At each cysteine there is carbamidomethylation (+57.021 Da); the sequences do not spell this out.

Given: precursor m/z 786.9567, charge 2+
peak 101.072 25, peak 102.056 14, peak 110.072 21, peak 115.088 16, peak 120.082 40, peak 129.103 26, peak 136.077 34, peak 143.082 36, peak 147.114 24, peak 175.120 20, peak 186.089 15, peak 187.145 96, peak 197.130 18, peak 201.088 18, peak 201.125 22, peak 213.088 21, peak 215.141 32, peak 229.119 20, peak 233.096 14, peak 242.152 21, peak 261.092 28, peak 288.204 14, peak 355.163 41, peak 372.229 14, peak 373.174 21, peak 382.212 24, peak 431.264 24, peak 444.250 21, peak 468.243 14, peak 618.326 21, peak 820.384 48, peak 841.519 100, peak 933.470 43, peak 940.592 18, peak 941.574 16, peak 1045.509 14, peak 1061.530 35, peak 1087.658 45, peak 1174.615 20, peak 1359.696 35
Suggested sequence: AAETIFVPLTVGGGIK
Assignment confidence: strong
PTMs: none
Elemental formula: C73H121N17O21
Backbone bonds with an ion: 7 of 15
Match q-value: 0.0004
Organism: Candida albicans
Marked peaks:
- immonium E, 102.056
- a(2), 115.088
- immonium F, 120.082
- y(1)-H2O, 129.103
- b(2), 143.082
- y(1), 147.114
- b(4)-H2O, 355.163
- b(4), 373.174
- y(5), 431.264
- y(9), 841.519
- y(10), 940.592
- y(11), 1087.658
Another precursor seems to contribute: TIGGALQISDNSELR (2+, m/z 787.42): y(1) 175.120, b(2) 215.141, y(2) 288.204, y(5) 618.326, y(7) 820.384, y(8) 933.470, y(9) 1061.530, y(10) 1174.615, y(13) 1359.696

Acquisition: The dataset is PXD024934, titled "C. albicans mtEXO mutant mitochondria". Species sampled: Candida albicans. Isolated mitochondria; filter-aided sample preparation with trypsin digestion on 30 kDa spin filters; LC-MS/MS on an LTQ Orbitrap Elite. Recorded for this sample: material: isolated mitochondria; extract: FASP trypsin digest. Digestion of the proteins employed trypsin. Instrument and fragmentation method: LTQ Orbitrap Elite, HCD.